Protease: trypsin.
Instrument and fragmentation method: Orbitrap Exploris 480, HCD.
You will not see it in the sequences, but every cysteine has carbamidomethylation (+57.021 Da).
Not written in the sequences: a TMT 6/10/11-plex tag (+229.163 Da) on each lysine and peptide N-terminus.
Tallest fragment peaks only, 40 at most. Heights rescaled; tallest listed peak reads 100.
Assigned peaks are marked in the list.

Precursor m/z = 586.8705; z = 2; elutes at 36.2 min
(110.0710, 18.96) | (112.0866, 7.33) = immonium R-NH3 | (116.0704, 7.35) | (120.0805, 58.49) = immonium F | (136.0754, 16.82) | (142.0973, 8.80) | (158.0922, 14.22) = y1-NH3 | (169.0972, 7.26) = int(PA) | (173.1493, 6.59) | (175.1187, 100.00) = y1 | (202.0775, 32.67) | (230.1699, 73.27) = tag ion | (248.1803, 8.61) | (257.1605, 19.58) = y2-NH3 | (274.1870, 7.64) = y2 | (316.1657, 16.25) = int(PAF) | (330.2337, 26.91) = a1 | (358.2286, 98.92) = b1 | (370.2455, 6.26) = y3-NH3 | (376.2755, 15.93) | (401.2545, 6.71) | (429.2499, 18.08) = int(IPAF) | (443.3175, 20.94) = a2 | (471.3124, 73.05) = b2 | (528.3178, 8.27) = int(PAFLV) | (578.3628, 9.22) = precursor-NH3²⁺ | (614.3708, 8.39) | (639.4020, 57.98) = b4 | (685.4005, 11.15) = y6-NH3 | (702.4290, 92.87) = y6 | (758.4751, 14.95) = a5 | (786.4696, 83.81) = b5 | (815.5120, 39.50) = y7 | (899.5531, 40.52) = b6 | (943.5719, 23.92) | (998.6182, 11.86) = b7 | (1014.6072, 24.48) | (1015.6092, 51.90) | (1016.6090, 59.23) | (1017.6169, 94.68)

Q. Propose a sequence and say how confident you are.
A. QIPAFLVR
Estimated confidence: near certain, 99%

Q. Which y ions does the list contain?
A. y1, y2, y6 and y7.

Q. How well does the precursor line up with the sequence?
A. The error is -1.3 ppm relative to the theoretical m/z of 586.8713.

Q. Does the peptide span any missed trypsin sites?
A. Count: 0.